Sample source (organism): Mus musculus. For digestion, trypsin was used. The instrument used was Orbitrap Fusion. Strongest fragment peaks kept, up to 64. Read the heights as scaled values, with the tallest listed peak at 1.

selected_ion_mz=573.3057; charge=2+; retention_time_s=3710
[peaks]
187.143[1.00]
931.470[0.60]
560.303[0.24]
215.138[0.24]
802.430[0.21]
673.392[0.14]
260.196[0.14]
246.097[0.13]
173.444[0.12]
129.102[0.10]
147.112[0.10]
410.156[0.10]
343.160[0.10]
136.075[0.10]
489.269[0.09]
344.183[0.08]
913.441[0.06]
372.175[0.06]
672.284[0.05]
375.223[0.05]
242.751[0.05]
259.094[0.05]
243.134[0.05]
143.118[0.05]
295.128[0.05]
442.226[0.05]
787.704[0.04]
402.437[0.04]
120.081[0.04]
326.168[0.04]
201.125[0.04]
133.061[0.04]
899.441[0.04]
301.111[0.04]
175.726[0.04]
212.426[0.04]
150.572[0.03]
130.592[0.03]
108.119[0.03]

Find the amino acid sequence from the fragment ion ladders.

Converting the precursor at m/z 573.3057 (2+) to neutral mass gives 1144.597 Da.

y ladder as read from the C-terminus, with water plus a proton (19.018) as the base:
y1 147.112: +128.094 = K
y2 260.196: +113.084 = L/I
y3 375.223: +115.027 = D
y4 489.269: +114.046 = N
y5 560.303: +71.034 = A
y6 673.392: +113.089 = L/I
y7 802.430: +129.038 = E
y8 931.470: +129.040 = E
Between the last y ion and the whole peptide (MH+): 214.13 = a gap, perhaps L/I + T

Reading from the N-terminal end, the b series starts at a proton (1.007):
b2 215.138: +214.131 = a gap, perhaps L/I + T
b3 344.183: +129.045 = E

These steps get as far as [214.131 Da]EELANDLK, leaving the gaps open. L = Leu or Ile.

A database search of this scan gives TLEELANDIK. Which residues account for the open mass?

214.131: TL, 214.132 by calculation
The peptide's calculated mass is 1144.598 Da.

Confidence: 99%
Peaks accounted for: 147.112 = y1, 260.196 = y2, 375.223 = y3, 489.269 = y4, 560.303 = y5, 673.392 = y6, 802.430 = y7, 931.470 = y8, 215.138 = b2, 344.183 = b3, 129.102 = y1-H2O, 326.168 = b3-H2O, 187.143 = a2, 243.134 = int LE, 259.094 = int EE, 343.160 = int NDI, 372.175 = int LEE